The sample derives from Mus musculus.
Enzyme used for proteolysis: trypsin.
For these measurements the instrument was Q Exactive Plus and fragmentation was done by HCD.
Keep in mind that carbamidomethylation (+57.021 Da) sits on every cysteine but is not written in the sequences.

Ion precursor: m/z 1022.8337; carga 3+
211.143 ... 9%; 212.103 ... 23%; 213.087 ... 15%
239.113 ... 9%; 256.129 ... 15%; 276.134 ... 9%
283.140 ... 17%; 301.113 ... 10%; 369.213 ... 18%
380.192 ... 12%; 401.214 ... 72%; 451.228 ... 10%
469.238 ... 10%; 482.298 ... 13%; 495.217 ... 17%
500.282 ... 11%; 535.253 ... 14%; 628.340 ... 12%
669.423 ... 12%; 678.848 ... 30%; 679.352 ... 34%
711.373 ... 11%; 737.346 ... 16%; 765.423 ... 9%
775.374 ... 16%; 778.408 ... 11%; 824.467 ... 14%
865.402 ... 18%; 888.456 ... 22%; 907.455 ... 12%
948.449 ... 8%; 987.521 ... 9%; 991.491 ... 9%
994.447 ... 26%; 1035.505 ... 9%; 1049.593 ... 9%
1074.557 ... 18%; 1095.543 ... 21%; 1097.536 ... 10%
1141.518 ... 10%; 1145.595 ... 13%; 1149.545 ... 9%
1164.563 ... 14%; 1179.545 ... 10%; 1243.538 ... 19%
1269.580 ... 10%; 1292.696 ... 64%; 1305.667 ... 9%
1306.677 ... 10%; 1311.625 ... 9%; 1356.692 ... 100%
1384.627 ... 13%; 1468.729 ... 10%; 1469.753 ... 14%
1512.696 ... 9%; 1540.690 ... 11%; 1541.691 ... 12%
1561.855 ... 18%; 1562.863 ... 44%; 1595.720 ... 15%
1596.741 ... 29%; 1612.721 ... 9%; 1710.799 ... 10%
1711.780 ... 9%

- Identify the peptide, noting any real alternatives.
  VAPPNADLEQEFQDGVPNASVIM[Oxidation]QVPER
Estimated probability: 99%

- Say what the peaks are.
  401.214 y(3)
500.282 y(4)
628.340 y(5)
775.374 y(6)
888.456 y(7)
987.521 y(8)
1074.557 y(9)
1145.595 y(10)
1356.692 y(12)
678.848 y(12)++
778.408 b(8)
907.455 b(9)
1035.505 b(10)
1164.563 b(11)
1311.625 b(12)
1710.799 b(16)
711.373 y(6)-CH4SO
1292.696 y(12)-CH4SO
283.140 internal PNA
301.113 internal NAD
380.192 internal APPN
469.238 internal PNASV
495.217 internal PPNAD
679.352 y(12)++ M+1

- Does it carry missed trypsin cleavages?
  No.